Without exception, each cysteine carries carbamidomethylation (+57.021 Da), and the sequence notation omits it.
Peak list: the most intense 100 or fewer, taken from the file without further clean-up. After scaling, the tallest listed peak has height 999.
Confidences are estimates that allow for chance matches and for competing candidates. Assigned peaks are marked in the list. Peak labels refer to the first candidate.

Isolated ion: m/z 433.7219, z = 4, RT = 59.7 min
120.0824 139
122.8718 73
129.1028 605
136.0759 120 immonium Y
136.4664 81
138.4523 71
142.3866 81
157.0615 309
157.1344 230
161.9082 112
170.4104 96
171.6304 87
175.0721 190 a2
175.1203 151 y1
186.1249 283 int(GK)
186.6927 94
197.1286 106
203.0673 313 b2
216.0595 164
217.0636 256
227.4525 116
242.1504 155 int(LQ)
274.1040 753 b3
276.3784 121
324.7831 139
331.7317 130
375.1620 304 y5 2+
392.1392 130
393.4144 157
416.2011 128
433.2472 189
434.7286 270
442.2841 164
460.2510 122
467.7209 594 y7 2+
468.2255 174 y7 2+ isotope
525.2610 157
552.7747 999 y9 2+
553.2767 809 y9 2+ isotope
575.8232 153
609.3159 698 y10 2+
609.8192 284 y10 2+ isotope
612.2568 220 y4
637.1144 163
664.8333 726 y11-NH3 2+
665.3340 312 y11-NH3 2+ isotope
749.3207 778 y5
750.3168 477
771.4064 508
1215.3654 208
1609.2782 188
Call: SDALQLGLGKHNYCR (high, 99%)
Modifications: only the fixed ones | Molecular formula: C73H118N24O23S | Monoisotopic mass: 1730.8522 Da | Mass error: +3.6 ppm | Share of listed intensity explained: 57% | Measured neutral mass: 1730.858 Da

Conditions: Source species: Homo sapiens. The sample: strain: MDA-MB-231 bone tropic 1833 subclone; material: conditioned medium (secretome); treatment: hypoxia (1% oxygen); time: 24 h; medium: serum-free DMEM; method: label-free. The enzyme used for digestion was trypsin. Method used for fragmentation: HCD.